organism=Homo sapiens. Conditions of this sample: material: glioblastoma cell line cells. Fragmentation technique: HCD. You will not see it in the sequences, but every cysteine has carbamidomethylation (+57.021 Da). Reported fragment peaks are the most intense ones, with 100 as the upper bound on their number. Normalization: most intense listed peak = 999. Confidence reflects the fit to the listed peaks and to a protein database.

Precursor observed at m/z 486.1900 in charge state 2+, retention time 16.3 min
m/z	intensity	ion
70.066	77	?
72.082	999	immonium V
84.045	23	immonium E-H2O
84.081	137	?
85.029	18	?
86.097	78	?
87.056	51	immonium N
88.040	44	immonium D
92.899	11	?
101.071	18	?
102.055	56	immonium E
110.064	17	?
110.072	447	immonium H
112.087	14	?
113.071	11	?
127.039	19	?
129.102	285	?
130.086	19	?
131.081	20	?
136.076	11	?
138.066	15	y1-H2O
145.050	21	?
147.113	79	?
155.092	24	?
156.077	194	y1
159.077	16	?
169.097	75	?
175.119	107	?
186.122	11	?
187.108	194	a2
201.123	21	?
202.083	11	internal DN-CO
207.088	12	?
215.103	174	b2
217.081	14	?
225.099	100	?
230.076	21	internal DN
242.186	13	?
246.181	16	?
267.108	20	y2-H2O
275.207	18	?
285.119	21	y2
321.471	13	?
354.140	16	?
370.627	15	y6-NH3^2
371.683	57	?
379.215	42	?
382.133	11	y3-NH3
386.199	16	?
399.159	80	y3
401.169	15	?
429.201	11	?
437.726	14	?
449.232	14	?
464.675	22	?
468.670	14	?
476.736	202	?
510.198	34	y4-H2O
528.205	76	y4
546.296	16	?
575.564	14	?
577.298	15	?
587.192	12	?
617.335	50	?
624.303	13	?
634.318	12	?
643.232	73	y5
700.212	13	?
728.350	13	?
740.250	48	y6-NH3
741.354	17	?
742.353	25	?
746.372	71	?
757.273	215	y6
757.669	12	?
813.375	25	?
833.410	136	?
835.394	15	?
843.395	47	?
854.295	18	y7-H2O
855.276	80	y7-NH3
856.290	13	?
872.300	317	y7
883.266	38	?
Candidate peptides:
* VDNDENEH | 99%
Chemical formula: C37H54N12O19
Explained intensity: 59%
Cleavages seen: 7 of 7
Order taken from the database: none
Probable co-eluting peptide: HSEAATAQR, charge 2, m/z 485.74; its peaks: 175.119 (y1), 225.099 (b2), 354.140 (b3), 546.296 (y5), 617.335 (y6), 833.410 (y8)